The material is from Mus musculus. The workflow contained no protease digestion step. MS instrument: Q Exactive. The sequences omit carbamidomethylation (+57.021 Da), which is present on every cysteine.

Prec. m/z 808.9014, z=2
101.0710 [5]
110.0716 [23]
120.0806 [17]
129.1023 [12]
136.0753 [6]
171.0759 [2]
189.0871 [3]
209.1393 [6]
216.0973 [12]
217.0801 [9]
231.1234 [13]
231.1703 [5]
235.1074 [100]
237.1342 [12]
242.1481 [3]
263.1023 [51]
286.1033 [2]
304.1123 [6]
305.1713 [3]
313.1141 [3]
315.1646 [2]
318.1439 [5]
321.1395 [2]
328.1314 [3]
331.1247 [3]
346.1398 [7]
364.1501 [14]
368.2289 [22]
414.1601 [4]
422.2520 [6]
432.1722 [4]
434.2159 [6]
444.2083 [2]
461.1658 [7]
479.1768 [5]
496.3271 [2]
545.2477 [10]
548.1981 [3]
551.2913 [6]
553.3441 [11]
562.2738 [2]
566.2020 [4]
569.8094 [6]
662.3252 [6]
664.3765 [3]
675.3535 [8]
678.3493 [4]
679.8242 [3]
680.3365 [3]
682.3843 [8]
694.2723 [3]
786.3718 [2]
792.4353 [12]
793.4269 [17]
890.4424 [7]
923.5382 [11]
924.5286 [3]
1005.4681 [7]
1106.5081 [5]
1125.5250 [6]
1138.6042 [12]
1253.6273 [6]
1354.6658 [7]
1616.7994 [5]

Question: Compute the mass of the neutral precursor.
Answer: It is 1615.788 Da, since (m/z − 1.00728) × 2 gives that value.

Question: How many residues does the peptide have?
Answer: Length: 14 residues.

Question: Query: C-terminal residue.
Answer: Leucine or isoleucine, written L/I.

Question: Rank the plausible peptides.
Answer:
- DFTDSQLQEGKHVI (0.99)

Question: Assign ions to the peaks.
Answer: imm(Q) = 101.0710, imm(H) = 110.0716, imm(F) = 120.0806, internal TD-CO = 189.0871, internal HV-CO = 209.1393, internal SQ = 216.0973, internal TD = 217.0801, y2 = 231.1703, a2 = 235.1074, internal HV = 237.1342, internal QL = 242.1481, b2 = 263.1023, internal TDS-H2O = 286.1033, internal TDS = 304.1123, internal DSQ-H2O = 313.1141, internal EGK = 315.1646, internal DSQ = 331.1247, b3-H2O = 346.1398, b3 = 364.1501, y3 = 368.2289, internal GKHV = 422.2520, internal TDSQ = 432.1722, internal DSQL = 444.2083, b4-H2O = 461.1658, b4 = 479.1768, y4 = 496.3271, b5-H2O = 548.1981, y5 = 553.3441, b5 = 566.2020, y10²⁺ = 569.8094, y6-H2O = 664.3765, y6 = 682.3843, b6 = 694.2723, y7-H2O = 792.4353, y7-NH3 = 793.4269, y8 = 923.5382, y10 = 1138.6042, y11 = 1253.6273, precursor = 1616.7994